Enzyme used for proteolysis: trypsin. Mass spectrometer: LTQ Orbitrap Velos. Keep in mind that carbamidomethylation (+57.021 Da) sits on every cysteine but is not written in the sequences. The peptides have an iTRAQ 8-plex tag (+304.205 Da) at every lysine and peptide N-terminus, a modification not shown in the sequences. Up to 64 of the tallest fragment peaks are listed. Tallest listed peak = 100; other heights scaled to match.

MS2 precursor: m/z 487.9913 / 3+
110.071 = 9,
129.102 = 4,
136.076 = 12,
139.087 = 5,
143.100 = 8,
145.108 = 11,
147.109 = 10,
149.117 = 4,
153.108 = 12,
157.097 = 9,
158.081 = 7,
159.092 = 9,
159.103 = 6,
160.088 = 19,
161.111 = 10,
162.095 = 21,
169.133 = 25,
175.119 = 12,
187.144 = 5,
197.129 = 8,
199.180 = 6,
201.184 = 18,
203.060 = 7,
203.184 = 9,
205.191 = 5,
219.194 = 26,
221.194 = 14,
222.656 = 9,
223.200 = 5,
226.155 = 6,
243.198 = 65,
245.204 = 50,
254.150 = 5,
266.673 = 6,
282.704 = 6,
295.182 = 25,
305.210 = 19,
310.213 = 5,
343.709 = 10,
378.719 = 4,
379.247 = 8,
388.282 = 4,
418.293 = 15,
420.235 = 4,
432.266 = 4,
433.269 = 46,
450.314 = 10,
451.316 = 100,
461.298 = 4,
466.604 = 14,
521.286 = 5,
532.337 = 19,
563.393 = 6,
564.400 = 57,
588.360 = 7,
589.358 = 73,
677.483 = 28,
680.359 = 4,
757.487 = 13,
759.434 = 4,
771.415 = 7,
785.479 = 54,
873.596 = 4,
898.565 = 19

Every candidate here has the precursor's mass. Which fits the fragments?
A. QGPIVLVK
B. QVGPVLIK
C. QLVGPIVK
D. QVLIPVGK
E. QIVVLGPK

Select B (QVGPVLIK). Matched b and y ion counts: 2 for A, 10 for B, 2 for C, 3 for D and 2 for E.

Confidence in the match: 0.99
What each peak is: 129.102: int(VG-CO), 157.097: int(VG), 169.133: int(PV-CO), 197.129: int(PV), 254.150: int(VGP), 282.704: y2++, 305.210: cleaved tag, 310.213: int(PVL), 433.269: b1+, 451.316: y1+, 532.337: b2+, 564.400: y2+, 589.358: b3+, 677.483: y3+, 757.487: a5+, 785.479: b5+, 873.596: y5+, 898.565: b6+